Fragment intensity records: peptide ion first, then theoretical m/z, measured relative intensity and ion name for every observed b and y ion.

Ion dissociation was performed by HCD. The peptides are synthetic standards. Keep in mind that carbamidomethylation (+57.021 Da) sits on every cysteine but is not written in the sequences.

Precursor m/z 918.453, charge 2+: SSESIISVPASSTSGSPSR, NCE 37
1033.491,100 y11
1219.591,32 y13
1332.675,21 y14
391.146,13 b4
1132.559,10 y12
304.114,10 b3
175.071,8 b2
175.119,7 y1
359.204,6 y3
936.438,4 y10
865.401,4 y9
590.289,3 y6
691.337,3 y7
504.230,2 b5
446.236,2 y4
778.369,2 y8
503.257,2 y5

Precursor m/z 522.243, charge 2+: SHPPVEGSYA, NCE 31
791.368,100 b8
253.118,66 y2
704.336,34 b7
225.098,30 b2
518.272,23 b5
647.315,21 b6
954.432,20 b9
322.151,14 b3
324.161,12 b6++
819.388,11 y8
352.672,6 b7++
396.188,5 b8++
419.204,3 b4

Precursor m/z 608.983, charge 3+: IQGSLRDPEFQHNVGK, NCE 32
792.400,100 y14++
856.429,32 y15++
242.150,15 b2
528.267,12 y9++
770.416,12 b7
554.305,10 y5
417.246,10 y4
204.134,9 y2
1055.527,9 y9
829.432,7 y7
303.203,6 y3
763.889,6 y13++
682.363,5 y6
839.918,4 b15++
147.113,3 y1
761.873,3 b13++
996.511,3 b9
720.373,3 y12++
415.219,2 y7++
663.831,2 y11++
811.408,2 b14++
1271.638,2 b11
299.171,1 b3
958.474,1 y8
277.656,1 y5++
1143.579,1 b10
704.852,1 b12++
1170.554,1 y10
498.759,1 b9++
386.203,1 b4
585.781,1 y10++
479.741,1 y8++
385.711,1 b7++

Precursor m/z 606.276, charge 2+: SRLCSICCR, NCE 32
968.411,100 y7
855.327,80 y6
695.296,64 y5
717.371,55 b6
877.402,44 b7
175.119,42 y1
495.180,33 y3
604.287,27 b5
244.140,26 b2
608.264,23 y4
335.150,19 y2
517.255,18 b4
1037.432,16 b8
562.760,11 y8++
357.224,9 b3
428.167,5 y6++
484.709,3 y7++

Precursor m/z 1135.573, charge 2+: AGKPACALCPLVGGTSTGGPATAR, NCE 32
1341.712,100 y15
1032.507,65 y12
1501.743,49 y16
929.433,27 b9
1131.575,21 y13
769.403,20 b8
1614.827,15 y17
1007.496,13 y21++
656.318,12 b7
1685.864,11 y18
585.281,11 b6
1238.638,10 b12
975.485,9 y11
1071.543,9 y22++
629.337,9 y7
425.251,8 b5
175.119,6 y1
1845.895,6 y19
817.416,5 y9
1139.570,5 b11
1244.659,4 y14
515.294,4 y5
257.161,4 b3
354.214,4 b4
730.384,4 y8
918.464,4 y10
572.315,3 y6
246.156,3 y2
347.204,2 y3
1916.932,2 y20
671.360,2 y15++
1453.729,1 b15